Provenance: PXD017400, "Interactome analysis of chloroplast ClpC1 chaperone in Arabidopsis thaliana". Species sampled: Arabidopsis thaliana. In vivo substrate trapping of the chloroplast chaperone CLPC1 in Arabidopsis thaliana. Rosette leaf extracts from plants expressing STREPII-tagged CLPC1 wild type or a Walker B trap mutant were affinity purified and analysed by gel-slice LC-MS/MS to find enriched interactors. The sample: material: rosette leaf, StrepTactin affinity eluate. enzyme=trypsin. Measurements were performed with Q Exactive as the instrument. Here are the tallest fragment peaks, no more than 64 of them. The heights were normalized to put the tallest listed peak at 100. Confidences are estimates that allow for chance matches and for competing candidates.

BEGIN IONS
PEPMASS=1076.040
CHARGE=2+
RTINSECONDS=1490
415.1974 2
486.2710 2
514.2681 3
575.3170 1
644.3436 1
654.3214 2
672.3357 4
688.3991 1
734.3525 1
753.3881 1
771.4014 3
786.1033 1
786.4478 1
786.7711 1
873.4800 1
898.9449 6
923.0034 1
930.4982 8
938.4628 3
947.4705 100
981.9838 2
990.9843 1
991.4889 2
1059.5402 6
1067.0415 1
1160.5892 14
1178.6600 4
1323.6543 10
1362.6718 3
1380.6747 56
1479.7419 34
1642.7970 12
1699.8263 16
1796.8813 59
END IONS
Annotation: 575.3170 [y5]; 688.3991 [y6 +L]; 873.4800 [y8 +GQ]; 930.4982 [y9 +G]; 1059.5402 [y10 +E]; 1160.5892 [y11 +T]; 1323.6543 [y12 +Y]; 1380.6747 [y13 +G]; 1479.7419 [y14 +V]; 1642.7970 [y15 +Y]; 1699.8263 [y16 +G]; 1796.8813 [y17 +P]; 898.9449 [y17^2]; 947.4705 [y18^2 +P]; 990.9843 [y19^2 +S]; 672.3357 [b7]; 771.4014 [b8 +V]; 991.4889 [b10 +GY]; 1362.6718 [y13-H2O]; 938.4628 [y18-H2O^2]; 981.9838 [y19-H2O^2]; 654.3214 [b7-H2O]; 753.3881 [b8-H2O]; 644.3436 [a7]; 1067.0415 [precursor-H2O^2]; 415.1974 [PPGY internal]; 514.2681 [PPGYV internal]
Plausible peptides:
1) IGSPPGYVGYTEGGQLTEAVR (very high)
Formula: C95H147N25O32 | Intensity explained: 97% | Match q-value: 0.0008 | Observed mass: 2150.065 Da